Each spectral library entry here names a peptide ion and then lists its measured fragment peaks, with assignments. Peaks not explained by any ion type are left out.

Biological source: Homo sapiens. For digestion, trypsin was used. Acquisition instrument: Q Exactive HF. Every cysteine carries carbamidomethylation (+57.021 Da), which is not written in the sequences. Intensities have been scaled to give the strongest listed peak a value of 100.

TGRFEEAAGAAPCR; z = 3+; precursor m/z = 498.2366
158.092(17%) (b3++), 175.119(100%) (y1), 200.103(13%) (int AAG), 415.174(20%) (y3-NH3), 432.200(96%) (y3), 503.239(38%) (y4), 574.277(21%) (y5), 591.289(19%) (b5), 631.299(89%) (y6), 702.326(10%) (y7),
720.328(43%) (b6), 791.365(41%) (b7)
How sure: near certain, 99%

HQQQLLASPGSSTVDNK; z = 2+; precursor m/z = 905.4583
147.112(19%) (y1), 249.097(44%) (b2-NH3), 257.125(12%) (int QQ), 261.155(66%) (y2), 266.123(100%) (b2), 376.177(85%) (y3), 394.183(21%) (b3), 522.237(25%) (b4), 635.320(53%) (b5), 748.408(23%) (b6),
819.440(53%) (b7), 887.408(22%) (y9-NH3), 991.467(73%) (y10), 1062.495(26%) (y11), 1175.590(21%) (y12), 1544.784(20%) (y15)
How sure: near certain, 99%